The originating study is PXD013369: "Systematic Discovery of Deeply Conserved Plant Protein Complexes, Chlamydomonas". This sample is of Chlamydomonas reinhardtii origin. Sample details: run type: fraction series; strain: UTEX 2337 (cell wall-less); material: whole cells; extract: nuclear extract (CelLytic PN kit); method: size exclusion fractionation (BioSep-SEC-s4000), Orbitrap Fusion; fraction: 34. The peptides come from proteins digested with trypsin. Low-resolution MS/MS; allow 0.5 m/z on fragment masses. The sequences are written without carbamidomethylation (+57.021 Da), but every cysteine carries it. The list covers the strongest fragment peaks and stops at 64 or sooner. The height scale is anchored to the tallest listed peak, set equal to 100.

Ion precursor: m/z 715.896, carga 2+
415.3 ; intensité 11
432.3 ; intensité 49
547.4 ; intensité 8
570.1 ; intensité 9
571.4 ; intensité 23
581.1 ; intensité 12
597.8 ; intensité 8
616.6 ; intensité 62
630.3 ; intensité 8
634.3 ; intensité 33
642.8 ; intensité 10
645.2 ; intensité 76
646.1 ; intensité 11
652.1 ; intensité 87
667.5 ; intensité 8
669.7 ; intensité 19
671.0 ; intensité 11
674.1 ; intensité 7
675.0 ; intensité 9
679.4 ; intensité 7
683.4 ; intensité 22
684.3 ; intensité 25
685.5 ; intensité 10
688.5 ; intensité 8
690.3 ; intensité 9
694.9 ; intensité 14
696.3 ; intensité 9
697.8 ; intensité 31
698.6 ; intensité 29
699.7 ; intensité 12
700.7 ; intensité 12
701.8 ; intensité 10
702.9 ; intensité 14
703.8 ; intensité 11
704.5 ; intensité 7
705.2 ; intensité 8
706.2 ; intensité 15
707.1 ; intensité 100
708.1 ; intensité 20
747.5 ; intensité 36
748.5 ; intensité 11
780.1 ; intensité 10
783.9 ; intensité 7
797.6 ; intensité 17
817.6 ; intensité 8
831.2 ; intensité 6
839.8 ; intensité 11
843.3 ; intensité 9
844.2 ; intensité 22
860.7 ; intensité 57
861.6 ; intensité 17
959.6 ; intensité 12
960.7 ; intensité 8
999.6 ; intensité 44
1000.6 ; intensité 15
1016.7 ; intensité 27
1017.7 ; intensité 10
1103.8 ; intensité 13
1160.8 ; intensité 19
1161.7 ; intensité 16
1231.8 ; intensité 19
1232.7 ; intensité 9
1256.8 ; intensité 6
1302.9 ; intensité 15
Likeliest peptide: KAAGSGVLLSDKER
How sure: high
Elemental formula: C60H107N19O21
Bond coverage: 12 of 13
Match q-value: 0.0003
Species: Chlamydomonas reinhardtii
Observed mass: 1429.777 Da
Residues the ladder does not order: K12-E13
Marked peaks:
b5 415.3
y3 432.3
y4 547.4
b7 571.4
y11++ 581.1
y12++ 616.6
y5 634.3
y13++ 652.1
b8-NH3 667.5
precursor-H2O++ 707.1
y6 747.5
y6 13C 748.5
b9 797.6
y7 860.7
y7 13C 861.6
y8 959.6
y8 13C 960.7
b11 999.6
b11 13C 1000.6
y9 1016.7
y9 13C 1017.7
y10 1103.8
y11 1160.8
y11 13C 1161.7
y12 1231.8
y12 13C 1232.7
b13 1256.8
y13 1302.9